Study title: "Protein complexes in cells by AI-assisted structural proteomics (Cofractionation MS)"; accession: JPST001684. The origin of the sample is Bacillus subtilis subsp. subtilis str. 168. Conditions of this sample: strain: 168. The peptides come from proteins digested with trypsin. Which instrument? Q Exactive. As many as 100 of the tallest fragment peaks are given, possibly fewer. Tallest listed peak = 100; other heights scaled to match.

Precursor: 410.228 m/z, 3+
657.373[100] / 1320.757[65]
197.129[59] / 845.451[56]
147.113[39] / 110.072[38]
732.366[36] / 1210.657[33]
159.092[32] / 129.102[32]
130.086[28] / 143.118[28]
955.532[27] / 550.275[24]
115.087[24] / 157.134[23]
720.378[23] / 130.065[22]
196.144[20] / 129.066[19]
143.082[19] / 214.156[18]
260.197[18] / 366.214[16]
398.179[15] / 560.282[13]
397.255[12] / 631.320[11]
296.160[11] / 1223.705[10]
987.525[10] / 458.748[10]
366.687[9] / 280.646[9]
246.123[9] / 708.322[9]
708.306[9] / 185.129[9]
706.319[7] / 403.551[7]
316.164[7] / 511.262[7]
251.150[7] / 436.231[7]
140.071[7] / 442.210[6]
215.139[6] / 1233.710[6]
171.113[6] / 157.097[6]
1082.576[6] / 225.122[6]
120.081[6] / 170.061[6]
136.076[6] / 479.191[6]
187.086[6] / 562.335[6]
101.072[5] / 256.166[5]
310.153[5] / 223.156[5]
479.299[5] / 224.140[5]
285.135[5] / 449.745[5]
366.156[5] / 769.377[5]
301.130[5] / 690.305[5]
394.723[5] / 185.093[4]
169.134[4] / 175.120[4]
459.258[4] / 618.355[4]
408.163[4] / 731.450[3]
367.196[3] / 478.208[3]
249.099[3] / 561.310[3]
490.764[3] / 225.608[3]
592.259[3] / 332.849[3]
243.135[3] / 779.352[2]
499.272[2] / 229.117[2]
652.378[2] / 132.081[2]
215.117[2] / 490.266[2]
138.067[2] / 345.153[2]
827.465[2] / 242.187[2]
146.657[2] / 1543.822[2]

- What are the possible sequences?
  QIAALTAHFEK 0.99

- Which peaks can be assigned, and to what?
  845.45	y7
147.11	y1
110.07	imm. H
732.37	y6
129.10	y1-H2O
130.09	y1-NH3
214.16	a2
366.21	b4-H2O
560.28	y4
631.32	y5
296.16	b3-NH3
987.53	y9
458.75	y8++
366.69	y6++
280.65	y4++
316.16	y5++
225.12	b2-NH3
120.08	imm. F
101.07	a1
256.17	internal-IAA
310.15	internal-TAH
479.30	b5-H2O
224.14	b2-H2O
449.75	y8-H2O++
394.72	b8-H2O++
367.20	b4-NH3

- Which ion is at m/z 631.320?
  That peak, m/z 631.320, is y5: the last 5 residues (AHFEK), charge 1+.

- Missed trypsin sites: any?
  Count: 0.

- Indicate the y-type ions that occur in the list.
  y1, y4, y5, y6, y7, y8 and y9.

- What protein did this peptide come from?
  Putative NAD(P)H nitroreductase YdgI (ydgI, P96707), residues 115 to 125.